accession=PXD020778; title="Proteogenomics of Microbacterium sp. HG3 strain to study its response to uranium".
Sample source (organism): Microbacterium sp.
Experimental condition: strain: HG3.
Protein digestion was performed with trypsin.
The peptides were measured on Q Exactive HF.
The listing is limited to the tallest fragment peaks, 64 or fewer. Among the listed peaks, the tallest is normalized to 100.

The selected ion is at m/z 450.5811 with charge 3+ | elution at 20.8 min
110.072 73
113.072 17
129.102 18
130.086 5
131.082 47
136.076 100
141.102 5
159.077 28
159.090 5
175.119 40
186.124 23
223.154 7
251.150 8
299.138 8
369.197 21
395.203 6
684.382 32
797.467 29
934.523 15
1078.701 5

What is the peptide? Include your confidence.
  ASSGIHLTTLGHR (prob. 99%)

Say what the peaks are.
110.07 [immonium H]; 131.08 [a2]; 159.08 [b2]; 175.12 [y1]; 223.15 [internal IH-CO]; 251.15 [internal IH]; 369.20 [y3]; 395.20 [internal SGIH]; 684.38 [y6]; 797.47 [y7]; 934.52 [y8]